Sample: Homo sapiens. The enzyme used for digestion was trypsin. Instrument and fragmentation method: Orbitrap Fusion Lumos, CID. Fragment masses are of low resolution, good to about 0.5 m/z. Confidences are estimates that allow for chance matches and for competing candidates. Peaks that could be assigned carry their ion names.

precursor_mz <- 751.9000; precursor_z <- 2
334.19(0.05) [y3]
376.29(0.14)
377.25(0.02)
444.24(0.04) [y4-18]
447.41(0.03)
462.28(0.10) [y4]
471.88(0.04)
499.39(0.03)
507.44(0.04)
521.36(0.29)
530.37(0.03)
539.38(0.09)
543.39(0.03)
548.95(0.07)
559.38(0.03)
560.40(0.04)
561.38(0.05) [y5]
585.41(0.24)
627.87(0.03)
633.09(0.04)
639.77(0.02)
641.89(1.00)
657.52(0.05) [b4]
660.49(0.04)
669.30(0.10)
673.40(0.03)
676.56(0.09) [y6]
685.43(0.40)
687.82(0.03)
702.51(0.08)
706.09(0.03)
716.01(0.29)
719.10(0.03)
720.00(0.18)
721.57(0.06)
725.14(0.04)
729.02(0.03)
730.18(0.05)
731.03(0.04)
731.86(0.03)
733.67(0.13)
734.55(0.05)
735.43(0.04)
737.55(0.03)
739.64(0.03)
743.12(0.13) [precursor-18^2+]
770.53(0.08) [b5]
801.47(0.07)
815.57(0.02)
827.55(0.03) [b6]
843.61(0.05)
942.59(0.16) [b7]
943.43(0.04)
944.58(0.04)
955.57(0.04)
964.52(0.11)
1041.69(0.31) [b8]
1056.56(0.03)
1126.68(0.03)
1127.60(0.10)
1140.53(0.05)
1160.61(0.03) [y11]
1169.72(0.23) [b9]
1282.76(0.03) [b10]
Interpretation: (+229.16)-IAENLGDVQISD
ID confidence: 99%
Chemical formula: C61[13C]4H108N15[15N]O24
Precursor mass error: +1.8 ppm
From protein: Mitochondrial disaggregase (CLPB, Q9H078)
Position in protein: 521-532
Residues whose order the peaks leave open: A2-N4, S11-D12